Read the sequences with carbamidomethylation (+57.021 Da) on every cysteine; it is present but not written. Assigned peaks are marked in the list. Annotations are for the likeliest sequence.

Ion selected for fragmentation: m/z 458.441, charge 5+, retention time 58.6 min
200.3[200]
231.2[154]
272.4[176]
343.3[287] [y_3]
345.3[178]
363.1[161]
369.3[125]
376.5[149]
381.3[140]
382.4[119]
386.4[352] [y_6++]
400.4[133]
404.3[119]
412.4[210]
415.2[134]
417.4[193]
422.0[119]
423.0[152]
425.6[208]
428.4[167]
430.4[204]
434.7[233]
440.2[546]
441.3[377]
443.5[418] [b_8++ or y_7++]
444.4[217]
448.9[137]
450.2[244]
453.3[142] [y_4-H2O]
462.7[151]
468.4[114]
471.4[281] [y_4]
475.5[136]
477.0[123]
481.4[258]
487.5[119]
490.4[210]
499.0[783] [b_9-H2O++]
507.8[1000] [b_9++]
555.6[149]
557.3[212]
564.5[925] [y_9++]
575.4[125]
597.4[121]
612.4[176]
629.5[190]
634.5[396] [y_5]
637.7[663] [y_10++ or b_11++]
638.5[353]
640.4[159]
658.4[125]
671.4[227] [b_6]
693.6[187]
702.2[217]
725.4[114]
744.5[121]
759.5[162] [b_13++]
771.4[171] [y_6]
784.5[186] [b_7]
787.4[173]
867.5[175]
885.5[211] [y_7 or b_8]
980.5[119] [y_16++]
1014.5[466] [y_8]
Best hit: NLTRADLTEFIENHYKAPR
Reliability: 99%
Other possibilities: none close
Modifications: none
Elemental formula: C101H158N30O31
Matched intensity: 44%
Residues whose order the peaks leave open: N1-T3, R4-D6, T8-E9, E12-N13, A17-R19

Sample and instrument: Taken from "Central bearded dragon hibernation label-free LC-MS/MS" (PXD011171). The sample is from Pogona vitticeps. The study profiles transcriptome and proteome changes across the hibernation season in a reptile, the central bearded dragon. Brain, heart and skeletal muscle were taken from three male animals per time point; proteomics compared late hibernation with 2 months post-arousal using label-free quantification. Enzymatic digestion was performed using trypsin. MS instrument: Orbitrap Fusion Lumos. Fragments were measured at unit resolution, so match them within 0.5 m/z.